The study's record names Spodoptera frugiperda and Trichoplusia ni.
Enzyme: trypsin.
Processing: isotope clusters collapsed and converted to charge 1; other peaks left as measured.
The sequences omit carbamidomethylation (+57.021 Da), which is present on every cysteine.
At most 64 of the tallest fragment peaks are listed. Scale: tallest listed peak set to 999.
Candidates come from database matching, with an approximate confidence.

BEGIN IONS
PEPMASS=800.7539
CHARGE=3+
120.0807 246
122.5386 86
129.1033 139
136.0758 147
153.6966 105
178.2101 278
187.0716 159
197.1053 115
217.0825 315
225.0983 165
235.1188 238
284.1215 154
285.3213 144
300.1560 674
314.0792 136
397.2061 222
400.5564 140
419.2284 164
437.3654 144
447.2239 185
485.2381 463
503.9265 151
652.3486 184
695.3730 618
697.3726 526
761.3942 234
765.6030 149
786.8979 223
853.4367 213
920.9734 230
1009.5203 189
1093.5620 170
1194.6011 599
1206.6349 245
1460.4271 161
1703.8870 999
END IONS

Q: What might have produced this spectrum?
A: EGLFIHPGELLPHQHPIHSEL, very high

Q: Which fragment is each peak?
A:
485.2381 y4
695.3730 y6 +PI
1194.6011 y10
1703.8870 y15
920.9734 y16++ +H
187.0716 b2 +EG
300.1560 b3 +L
447.2239 b4 +F
697.3726 b6 +IH
1093.5620 b10
1206.6349 b11 +L
652.3486 b12++ +P
853.4367 b15++ +HQH
419.2284 a4
197.1053 int. HS-CO
217.0825 int. SE
225.0983 int. HS
235.1188 int. HP
284.1215 int. PGE
397.2061 int. PGEL
120.0807 imm F